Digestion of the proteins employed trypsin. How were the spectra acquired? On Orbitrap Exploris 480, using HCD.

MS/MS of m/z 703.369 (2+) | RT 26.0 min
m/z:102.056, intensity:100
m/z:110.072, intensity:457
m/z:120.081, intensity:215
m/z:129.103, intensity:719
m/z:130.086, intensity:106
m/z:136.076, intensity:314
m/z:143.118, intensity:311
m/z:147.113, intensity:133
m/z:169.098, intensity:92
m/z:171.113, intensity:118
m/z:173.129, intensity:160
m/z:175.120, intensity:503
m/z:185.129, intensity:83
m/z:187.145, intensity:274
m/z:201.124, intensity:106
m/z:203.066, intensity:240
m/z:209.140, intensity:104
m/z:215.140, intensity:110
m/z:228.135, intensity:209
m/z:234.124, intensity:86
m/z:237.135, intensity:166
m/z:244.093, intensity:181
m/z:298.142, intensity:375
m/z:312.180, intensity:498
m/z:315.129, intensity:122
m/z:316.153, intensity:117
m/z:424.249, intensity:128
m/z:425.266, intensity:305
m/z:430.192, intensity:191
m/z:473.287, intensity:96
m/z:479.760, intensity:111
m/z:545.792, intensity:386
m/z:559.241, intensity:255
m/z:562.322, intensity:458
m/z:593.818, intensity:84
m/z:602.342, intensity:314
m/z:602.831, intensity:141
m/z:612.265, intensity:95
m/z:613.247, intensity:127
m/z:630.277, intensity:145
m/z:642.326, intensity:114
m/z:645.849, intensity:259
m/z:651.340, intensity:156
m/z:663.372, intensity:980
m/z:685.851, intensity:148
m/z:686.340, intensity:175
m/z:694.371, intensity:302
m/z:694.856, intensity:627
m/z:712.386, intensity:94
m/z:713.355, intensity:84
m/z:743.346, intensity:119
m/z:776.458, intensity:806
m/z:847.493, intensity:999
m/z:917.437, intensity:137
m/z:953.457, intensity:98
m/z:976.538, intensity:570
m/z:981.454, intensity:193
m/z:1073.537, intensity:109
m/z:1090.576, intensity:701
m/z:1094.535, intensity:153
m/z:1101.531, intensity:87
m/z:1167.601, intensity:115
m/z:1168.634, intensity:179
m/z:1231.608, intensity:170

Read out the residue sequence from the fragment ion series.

The uncharged mass of the precursor at m/z 703.369 (2+) is 1404.723 Da.

The y series is read from the C-terminus and starts from water plus a proton (19.018):
y1 175.120: +156.102 = R
y2 312.180: +137.060 = H
y3 425.266: +113.086 = L/I
y4 562.322: +137.056 = H
y5 663.372: +101.050 = T
y6 776.458: +113.086 = L/I
y7 847.493: +71.035 = A
y8 976.538: +129.045 = E
y9 1090.576: +114.038 = N
Last y ion to whole peptide (MH+): 315.15 = a gap that this step does not resolve

b ladder from the N-terminus, baseline proton = 1.007:
b2 203.066: +202.059 = a gap (could be A + M, or C + V, or D + S, in either order)
b3 316.153: +113.087 = L/I
b4 430.192: +114.039 = N
b5 559.241: +129.049 = E
b6 630.277: +71.036 = A
b7 743.346: +113.069 = L/I
b9 981.454: +238.108 = a gap (could be H + T, in either order)
b10 1094.535: +113.081 = L/I
b11 1231.608: +137.073 = H
From the final b ion to the whole peptide (MH+ minus water): 156.11 = R

These singly charged ions give only part of the sequence: {202.059}LNEALTHLHR. L = Leu or Ile.

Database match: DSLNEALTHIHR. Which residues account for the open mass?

202.059 = DS (calculated 202.059)
Total: 1404.711 Da calculated, 1404.723 Da from the precursor.

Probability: 0.99
Fragment assignments: 175.120 y(1); 312.180 y(2); 425.266 y(3); 562.322 y(4); 663.372 y(5); 776.458 y(6); 847.493 y(7); 424.249 y(7) 2+; 976.538 y(8); 1090.576 y(9); 545.792 y(9) 2+; 602.342 y(10) 2+; 645.849 y(11) 2+; 203.066 b(2); 316.153 b(3); 430.192 b(4); 559.241 b(5); 630.277 b(6); 743.346 b(7); 981.454 b(9); 1094.535 b(10); 1231.608 b(11); 479.760 y(8)-H2O 2+; 1073.537 y(9)-NH3; 593.818 y(10)-NH3 2+; 298.142 b(3)-H2O; 612.265 b(6)-H2O; 613.247 b(6)-NH3; 694.371 precursor-H2O 2+; 694.856 precursor-NH3 2+; 173.129 int SL-CO; 185.129 int AL; 187.145 int LT-CO; 201.124 int SL; 215.140 int LT; 228.135 int LN; 244.093 int NE; 315.129 int NEA; 102.056 Imm-E; 110.072 Imm-H